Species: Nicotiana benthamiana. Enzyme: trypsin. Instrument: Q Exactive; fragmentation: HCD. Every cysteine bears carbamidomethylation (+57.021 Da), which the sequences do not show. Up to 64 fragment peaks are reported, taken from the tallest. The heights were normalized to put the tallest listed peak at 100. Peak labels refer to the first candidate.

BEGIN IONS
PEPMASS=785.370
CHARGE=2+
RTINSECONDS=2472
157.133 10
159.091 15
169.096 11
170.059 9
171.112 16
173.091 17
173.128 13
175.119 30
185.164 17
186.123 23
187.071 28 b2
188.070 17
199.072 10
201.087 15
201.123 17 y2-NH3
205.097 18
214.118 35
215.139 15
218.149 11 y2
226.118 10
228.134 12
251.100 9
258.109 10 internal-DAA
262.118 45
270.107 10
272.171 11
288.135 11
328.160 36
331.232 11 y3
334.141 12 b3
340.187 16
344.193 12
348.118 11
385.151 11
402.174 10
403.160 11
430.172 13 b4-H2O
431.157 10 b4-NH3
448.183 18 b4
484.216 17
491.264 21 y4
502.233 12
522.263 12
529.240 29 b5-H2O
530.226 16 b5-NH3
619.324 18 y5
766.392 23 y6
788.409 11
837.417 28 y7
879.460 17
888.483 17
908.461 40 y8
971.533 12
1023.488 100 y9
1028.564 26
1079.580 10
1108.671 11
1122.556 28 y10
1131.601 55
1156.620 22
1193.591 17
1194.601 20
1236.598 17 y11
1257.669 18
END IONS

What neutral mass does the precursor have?
The m/z less the proton mass (1.00728), all multiplied by 2, is 1568.725 Da.

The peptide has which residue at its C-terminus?
That is lysine (K).

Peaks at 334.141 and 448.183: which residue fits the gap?
The difference is 114.042, which corresponds to asparagine (N), residue mass 114.043.

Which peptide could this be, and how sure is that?
EGFNVDAAFQCIAK, confident

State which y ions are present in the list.
y2, y3, y4, y5, y6, y7, y8, y9, y10 and y11.

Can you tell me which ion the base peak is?
Ion: y9. m/z: 1023.488. Corresponds to the last 9 residues (DAAFQCIAK), charge 1+.